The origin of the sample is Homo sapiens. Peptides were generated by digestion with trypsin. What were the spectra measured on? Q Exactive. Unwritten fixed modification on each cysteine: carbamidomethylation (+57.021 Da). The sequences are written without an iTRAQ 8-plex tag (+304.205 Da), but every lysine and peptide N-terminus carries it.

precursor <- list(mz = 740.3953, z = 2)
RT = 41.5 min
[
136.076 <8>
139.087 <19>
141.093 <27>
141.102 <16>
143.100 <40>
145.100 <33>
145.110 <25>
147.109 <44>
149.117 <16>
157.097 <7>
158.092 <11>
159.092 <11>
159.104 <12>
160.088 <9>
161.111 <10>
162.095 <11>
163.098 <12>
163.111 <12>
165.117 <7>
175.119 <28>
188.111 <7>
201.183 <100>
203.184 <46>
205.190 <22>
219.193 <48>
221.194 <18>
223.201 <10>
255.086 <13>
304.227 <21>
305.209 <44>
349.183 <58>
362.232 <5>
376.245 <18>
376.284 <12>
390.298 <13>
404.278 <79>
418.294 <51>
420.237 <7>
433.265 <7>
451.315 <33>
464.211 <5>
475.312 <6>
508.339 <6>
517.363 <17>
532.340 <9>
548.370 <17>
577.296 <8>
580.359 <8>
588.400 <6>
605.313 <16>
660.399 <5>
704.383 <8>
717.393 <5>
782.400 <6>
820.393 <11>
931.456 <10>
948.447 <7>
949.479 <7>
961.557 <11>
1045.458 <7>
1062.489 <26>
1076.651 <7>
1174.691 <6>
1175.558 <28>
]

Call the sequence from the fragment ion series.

A neutral mass of 1478.776 Da follows from the precursor at m/z 740.3953 with charge 2+.

For the y series, read from the C-terminus and start from water plus a proton (19.018):
y1 175.119: +156.101 = R
y3 349.183: +174.064 = perhaps S + S
y4 464.211: +115.028 = D
y5 577.296: +113.085 = L/I
y7 820.393: +243.097 = a gap consistent with D + Q, or E + N, or G + W
y8 948.447: +128.054 = Q
y9 1062.489: +114.042 = N
Taking the last y ion from MH+ leaves 417.29 = L/I with the terminal +304.21

Starting from a proton (1.007), the b series reads from the N-terminus:
b1 418.294: +417.287 = L/I with the terminal +304.21
b2 532.340: +114.046 = N
b3 660.399: +128.059 = Q

So far the sequence reads LNQ[243.097]LD[174.064]R, with masses in place of the unread parts. Read L as L or I.

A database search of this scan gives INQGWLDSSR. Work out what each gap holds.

GW weighs 243.101, for the gap of 243.097.
SS weighs 174.064, for the gap of 174.064.
Calculated mass 1478.778 Da; observed 1478.776 Da.

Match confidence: near certain
Peak assignments:
  349.183 y3+
  418.294 b1+
  175.119 y1+
  1062.489 y9+
  390.298 a1+
  820.393 y7+
  159.092 Imm-W
  158.092 y1-NH3+
  532.340 b2+
  577.296 y5+
  1045.458 y9-NH3+
  948.447 y8+
  464.211 y4+
  660.399 b3+